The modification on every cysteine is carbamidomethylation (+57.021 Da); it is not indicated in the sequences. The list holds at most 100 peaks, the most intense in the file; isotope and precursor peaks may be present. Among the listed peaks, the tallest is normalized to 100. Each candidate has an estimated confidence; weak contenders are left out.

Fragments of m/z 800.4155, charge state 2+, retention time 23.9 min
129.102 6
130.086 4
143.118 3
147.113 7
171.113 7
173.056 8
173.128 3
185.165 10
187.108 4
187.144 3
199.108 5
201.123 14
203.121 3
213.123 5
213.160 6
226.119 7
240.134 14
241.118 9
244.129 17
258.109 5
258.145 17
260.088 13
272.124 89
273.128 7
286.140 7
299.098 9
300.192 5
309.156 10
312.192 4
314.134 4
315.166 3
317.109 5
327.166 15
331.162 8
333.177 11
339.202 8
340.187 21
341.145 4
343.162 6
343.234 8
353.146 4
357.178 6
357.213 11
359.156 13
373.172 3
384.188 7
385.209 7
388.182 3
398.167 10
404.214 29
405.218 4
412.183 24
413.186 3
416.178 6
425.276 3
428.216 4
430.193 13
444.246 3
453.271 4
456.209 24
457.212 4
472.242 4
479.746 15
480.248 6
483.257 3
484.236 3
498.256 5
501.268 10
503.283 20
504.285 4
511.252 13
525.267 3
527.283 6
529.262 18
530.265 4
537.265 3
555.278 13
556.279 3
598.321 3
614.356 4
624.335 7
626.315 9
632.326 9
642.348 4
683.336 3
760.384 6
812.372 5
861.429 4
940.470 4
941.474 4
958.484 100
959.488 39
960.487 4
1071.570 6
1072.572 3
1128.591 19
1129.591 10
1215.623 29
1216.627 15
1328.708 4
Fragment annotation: y1 (147.113); y3 (333.177); y4 (404.214); y5 (503.283); y6 (632.326); y7 (760.384); y8 (861.429); y9 (958.484); y9^2+ (479.746); y10 (1071.570); y11 (1128.591); y12 (1215.623); y13 (1328.708); b2 (173.056); b3 (272.124); b4 (385.209); b5 (472.242); b6 (529.262); b7 (642.348); y1-H2O (129.102); y1-NH3 (130.086); y2-H2O (258.145); y3-H2O (315.166); y9-H2O (940.470); y10-H2O^2+ (527.283); b6-H2O (511.252); b7-H2O (624.335); a3 (244.129); a4 (357.213); a5 (444.246); a6 (501.268); int GL-CO (143.118); int GL (171.113); int IS-CO (173.128); int VI-CO (185.165); int PT (199.108); int IS (201.123); int VI (213.160); int QE (258.109); int VIS (300.192); int PTQ-H2O (309.156); int LPT (312.192); int PTQ (327.166); int TQE-H2O (341.145); int QEV (357.178); int TQE (359.156); int QEVA (428.216); int PTQE (456.209); int PTQEV (555.278); int PTQEVA (626.315); b3 iso1 (273.128); y4 iso1 (405.218); int PTQE iso1 (457.212); y9^2+ iso1 (480.248); y5 iso1 (504.285); b6 iso1 (530.265); int PTQEV iso1 (556.279); y9-H2O iso1 (941.474); y9 iso1 (959.488); y9 iso2 (960.487); y10 iso1 (1072.572); y11 iso1 (1129.591); y12 iso1 (1216.627)
Top hit: GDVISGLPTQEVAGEK (0.99)
Precursor mass error: +0.8 ppm
Backbone bonds with an ion: 13 of 15
Neutral mass: 1598.816 Da
Order taken from the database: G1-D2, G14-E15

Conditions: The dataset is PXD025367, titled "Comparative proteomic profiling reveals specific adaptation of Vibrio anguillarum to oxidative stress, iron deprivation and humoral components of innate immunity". Species sampled: Vibrio anguillarum. For digestion, trypsin was used. Fragmentation was carried out by HCD, with Q Exactive as the instrument.